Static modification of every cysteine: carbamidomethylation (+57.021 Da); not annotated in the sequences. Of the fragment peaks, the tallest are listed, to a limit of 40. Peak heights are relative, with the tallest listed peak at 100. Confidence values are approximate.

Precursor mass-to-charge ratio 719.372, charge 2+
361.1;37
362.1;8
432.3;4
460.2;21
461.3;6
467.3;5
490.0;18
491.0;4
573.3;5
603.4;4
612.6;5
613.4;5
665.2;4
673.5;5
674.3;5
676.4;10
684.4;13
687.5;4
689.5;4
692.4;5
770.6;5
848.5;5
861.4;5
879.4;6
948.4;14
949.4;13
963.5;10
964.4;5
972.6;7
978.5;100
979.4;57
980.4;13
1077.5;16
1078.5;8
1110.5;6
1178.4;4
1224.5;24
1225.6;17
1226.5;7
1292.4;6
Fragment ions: 467.3 (y3); 665.2 (y5); 978.5 (y8); 490.0 (y8++); 1077.5 (y9); 1224.5 (y10); 361.1 (b3); 460.2 (b4); 432.3 (a4); 362.1 (b3 M+1); 461.3 (b4 M+1); 979.4 (y8 M+1); 1078.5 (y9 M+1); 1225.6 (y10 M+1)
Call: NVFVPDTVVYER, probability 90%
Molecular formula: C66H100N16O20 | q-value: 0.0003 | Measured neutral mass: 1436.729 Da

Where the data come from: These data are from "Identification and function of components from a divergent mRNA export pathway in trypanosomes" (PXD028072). Sample organism: Trypanosoma cruzi Dm28c. The sample: strain: Dm28c; genotype: wild type. The sample was digested using trypsin. Measured on LTQ Orbitrap XL ETD. Fragment tolerance: 0.5 m/z.